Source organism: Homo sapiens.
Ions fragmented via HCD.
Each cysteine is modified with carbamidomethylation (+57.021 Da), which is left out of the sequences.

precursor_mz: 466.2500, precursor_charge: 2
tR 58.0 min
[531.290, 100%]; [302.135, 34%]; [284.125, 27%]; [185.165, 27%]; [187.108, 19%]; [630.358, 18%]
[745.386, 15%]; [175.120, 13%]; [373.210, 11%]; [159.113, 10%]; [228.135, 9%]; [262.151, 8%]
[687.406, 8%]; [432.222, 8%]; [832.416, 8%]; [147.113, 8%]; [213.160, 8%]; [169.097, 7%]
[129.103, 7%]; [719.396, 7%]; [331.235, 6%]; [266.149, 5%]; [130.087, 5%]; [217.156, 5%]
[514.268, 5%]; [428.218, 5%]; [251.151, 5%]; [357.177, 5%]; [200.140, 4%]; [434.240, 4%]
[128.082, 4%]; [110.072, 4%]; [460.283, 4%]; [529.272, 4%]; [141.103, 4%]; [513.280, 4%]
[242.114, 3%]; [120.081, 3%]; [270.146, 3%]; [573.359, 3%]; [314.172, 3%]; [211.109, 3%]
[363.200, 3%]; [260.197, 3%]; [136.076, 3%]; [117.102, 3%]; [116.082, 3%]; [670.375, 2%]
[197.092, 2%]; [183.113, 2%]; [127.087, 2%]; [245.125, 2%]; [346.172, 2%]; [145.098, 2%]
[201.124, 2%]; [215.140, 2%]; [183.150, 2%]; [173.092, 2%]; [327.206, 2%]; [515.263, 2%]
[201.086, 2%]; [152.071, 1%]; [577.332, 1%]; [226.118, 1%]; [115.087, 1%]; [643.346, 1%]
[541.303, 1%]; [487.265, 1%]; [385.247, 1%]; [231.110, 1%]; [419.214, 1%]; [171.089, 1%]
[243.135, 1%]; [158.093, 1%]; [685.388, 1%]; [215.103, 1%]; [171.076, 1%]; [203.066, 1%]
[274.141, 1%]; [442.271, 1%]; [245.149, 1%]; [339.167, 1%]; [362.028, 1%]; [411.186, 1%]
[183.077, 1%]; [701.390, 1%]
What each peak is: {"145.098": "internal AT-CO", "158.093": "y1-NH3", "159.113": "a2", "169.097": "b2-H2O", "173.092": "internal AT", "175.120": "y1", "187.108": "b2", "203.066": "internal SD", "215.103": "internal DV", "245.125": "y2-NH3", "262.151": "y2", "266.149": "y5++", "270.146": "internal PAT", "274.141": "a3", "284.125": "b3-H2O", "302.135": "b3", "346.172": "y3-NH3", "357.177": "internal PATS", "363.200": "y3", "434.240": "y4", "513.280": "y5-H2O", "514.268": "y5-NH3", "531.290": "y5", "630.358": "y6", "745.386": "y7", "832.416": "y8"}
Peptide call: VSDVPATSR (strong, 90%)
Elemental formula: C38H66N12O15; Error: +9.0 ppm